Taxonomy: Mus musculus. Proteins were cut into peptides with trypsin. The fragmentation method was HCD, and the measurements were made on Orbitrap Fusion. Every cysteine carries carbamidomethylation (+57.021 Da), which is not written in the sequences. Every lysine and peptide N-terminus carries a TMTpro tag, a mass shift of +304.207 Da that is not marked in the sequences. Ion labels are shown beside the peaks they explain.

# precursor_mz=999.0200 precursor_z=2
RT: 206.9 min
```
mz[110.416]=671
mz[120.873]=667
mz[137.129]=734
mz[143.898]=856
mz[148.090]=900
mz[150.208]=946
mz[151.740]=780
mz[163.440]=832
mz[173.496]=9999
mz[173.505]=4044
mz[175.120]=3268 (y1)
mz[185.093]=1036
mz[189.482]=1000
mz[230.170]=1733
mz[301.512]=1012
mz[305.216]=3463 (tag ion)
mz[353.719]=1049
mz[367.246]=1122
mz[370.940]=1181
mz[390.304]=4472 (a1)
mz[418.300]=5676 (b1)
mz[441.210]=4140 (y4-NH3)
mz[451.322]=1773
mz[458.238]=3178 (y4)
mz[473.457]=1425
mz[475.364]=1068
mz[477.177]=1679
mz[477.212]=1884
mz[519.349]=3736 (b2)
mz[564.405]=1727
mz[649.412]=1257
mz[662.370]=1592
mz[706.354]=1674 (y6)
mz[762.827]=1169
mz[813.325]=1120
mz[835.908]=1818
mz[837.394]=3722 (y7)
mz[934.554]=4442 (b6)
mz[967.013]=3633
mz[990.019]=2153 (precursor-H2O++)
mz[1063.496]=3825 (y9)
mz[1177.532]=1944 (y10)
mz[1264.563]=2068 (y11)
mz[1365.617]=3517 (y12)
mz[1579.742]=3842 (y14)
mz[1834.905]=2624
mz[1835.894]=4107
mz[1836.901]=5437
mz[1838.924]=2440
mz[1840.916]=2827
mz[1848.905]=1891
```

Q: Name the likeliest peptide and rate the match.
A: LTITSNPEMTFPGER
How sure: 99%